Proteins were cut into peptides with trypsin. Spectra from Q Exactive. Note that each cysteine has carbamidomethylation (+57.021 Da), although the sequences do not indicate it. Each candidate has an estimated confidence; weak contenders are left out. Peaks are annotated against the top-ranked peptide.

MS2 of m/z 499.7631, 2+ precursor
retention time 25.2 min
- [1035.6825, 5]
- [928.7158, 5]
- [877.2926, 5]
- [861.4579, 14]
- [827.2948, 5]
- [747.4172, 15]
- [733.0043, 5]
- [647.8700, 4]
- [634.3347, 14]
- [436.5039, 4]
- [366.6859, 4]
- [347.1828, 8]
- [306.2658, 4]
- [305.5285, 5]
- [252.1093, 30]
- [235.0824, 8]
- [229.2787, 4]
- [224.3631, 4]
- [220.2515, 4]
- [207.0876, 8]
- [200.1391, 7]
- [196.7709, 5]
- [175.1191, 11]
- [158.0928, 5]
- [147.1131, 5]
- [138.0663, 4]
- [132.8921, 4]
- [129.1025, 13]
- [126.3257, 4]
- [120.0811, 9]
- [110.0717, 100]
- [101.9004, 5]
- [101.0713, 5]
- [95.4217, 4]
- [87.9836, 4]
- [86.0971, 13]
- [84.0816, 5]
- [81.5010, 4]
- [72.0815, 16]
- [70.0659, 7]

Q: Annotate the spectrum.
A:
y1 +R	175.1191
y6	634.3347
y7 +I	747.4172
y8 +N	861.4579
b2 +HN	252.1093
y1-NH3	158.0928
b2-NH3	235.0824
b3-H2O	347.1828
immonium L/I	86.0971
immonium H	110.0717

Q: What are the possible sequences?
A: HNIGMAISR (prob. 99%)